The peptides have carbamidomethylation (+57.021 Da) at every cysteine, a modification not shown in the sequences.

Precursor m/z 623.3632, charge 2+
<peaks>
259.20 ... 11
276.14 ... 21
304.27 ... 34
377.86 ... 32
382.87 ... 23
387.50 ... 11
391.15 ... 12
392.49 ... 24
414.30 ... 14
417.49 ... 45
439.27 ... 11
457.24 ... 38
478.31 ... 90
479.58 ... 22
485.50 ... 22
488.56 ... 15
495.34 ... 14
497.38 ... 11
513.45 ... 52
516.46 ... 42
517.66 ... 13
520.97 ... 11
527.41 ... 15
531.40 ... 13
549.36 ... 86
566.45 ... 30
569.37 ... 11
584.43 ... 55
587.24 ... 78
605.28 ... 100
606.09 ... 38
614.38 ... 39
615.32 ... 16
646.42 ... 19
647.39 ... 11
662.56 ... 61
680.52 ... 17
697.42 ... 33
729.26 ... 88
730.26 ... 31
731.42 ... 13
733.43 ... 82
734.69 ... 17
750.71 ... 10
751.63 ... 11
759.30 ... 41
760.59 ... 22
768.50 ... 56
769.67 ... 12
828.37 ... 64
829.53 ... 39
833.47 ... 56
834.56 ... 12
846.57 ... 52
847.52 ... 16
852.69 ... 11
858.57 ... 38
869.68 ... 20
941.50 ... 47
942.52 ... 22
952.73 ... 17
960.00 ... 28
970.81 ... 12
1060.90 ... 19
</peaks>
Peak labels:
- y4, 478.31
- y5, 549.36
- y7, 733.43
- y6, 662.56
- b8, 768.50
- b6, 584.43
- b5, 513.45
- y8, 846.57
- parent-H2O++, 614.38
- b7, 697.42
- y2, 276.14
- b9, 869.68
- b7-NH3, 680.52
- y8 M+1, 847.52
- b5-H2O, 495.34
- b8 M+1, 769.67
- a3 or y2-NH3, 259.20
Proposed peptides:
  GQTLLALATTTR (confidence 0.99)
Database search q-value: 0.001 | Organism: Streptomyces lividans | Order taken from the database: G1-L4, T11-R12

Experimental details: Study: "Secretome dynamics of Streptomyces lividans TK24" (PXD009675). Taxon: Streptomyces lividans TK24. Sample details: strain: TK24; material: culture supernatant (secretome); medium: minimal medium; time: late-log exponential phase; method: in-solution digestion. Proteins were subjected to digestion with trypsin. Fragmentation method: CID. Fragment masses are of low resolution, good to about 0.5 m/z.